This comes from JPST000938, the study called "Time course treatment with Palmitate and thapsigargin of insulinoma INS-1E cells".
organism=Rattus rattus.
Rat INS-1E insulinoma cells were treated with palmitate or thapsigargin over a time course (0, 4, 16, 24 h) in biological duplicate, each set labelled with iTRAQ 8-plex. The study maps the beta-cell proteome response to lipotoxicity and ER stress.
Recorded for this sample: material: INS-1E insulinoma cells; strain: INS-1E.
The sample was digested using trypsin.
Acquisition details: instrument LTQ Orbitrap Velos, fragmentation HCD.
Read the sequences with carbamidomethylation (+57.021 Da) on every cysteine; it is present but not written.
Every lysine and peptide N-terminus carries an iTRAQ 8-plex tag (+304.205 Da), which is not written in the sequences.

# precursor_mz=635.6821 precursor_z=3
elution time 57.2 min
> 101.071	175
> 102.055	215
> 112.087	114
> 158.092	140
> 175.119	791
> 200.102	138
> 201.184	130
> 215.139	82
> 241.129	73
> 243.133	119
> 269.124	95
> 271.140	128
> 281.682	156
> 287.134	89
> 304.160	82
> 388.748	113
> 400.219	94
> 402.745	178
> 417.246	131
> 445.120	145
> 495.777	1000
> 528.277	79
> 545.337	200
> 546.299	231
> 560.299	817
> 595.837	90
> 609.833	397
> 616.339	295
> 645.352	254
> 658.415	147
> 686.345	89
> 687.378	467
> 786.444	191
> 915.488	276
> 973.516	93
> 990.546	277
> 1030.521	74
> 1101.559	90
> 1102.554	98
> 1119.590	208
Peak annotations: 175.119 y1, 304.160 y2, 417.246 y3, 616.339 y5, 687.378 y6, 786.444 y7, 915.488 y8, 1030.521 y9, 1101.559 y10, 281.682 b2(2+), 402.745 b4(2+), 990.546 b6, 495.777 b6(2+), 1119.590 b7, 560.299 b7(2+), 609.833 b8(2+), 645.352 b9(2+), 158.092 y1-17, 287.134 y2-17, 400.219 y3-17, 528.277 y4-17, 545.337 b2-17, 658.415 b3-17, 973.516 b6-17, 1102.554 b7-17, 200.102 internal-AQ, 215.139 internal-LE-28, 243.133 internal-LE, 271.140 internal-AAQ, 101.071 Imm-Q, 102.055 Imm-E, 112.087 Imm-R-17
Top candidate: TRLEADEVAAQLER
Certainty: secure
Modifications: only the fixed ones
Chemical formula: C73[13C]7H137N24[15N]O28
Calculated mass: 1904.0270 Da
Matched intensity: 89%
Cleavages seen: 10 of 13
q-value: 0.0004
Neutral mass: 1904.024 Da